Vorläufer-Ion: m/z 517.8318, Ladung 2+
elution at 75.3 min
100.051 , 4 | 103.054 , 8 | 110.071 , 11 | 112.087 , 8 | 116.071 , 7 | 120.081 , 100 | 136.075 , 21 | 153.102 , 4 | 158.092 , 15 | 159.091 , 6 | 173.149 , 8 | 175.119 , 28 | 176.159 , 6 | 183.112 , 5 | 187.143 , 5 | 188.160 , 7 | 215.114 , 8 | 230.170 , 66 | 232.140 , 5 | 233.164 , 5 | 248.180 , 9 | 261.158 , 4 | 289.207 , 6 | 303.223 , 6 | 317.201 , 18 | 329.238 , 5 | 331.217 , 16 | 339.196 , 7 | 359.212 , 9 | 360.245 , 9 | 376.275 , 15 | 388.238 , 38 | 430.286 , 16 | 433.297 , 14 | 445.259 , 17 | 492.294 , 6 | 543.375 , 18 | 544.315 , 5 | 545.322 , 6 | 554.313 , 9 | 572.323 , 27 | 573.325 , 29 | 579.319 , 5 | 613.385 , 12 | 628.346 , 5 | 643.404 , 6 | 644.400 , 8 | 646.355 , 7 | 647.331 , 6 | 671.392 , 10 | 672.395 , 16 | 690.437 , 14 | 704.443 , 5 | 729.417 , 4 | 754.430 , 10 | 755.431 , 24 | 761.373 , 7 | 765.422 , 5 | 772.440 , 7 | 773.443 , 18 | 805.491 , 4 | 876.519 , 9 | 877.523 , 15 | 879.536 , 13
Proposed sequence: (tmt)-TVLFLGR - 0.99
Modified residues: a TMT 6/10/11-plex tag on the N-terminus
Theoretical neutral mass: 1033.6487 Da
Error: +0.3 ppm
Intensity explained: 38%
Cleavages seen: 6 of 6
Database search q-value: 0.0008
From protein: SERPINA10 protein (SERPINA10, A5PJ69)
Protein positions: 439-445
Species: Bos taurus
Peaks accounted for:
* 112.087 = imm. R-NH3
* 120.081 = imm. F
* 158.092 = y1-NH3+
* 175.119 = y1+
* 215.114 = y2-NH3+
* 230.170 = whole tag
* 232.140 = y2+
* 303.223 = a1+
* 331.217 = b1+
* 430.286 = b2+
* 492.294 = y4+
* 543.375 = b3+
* 690.437 = b4+
* 704.443 = y6+

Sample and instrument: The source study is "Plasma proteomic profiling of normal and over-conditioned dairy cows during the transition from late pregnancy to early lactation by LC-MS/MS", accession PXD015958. The sample material stems from Bos taurus. Sample conditions: strain: Holstein; material: blood plasma. For digestion, trypsin was used. Instrument of acquisition: Q Exactive Plus.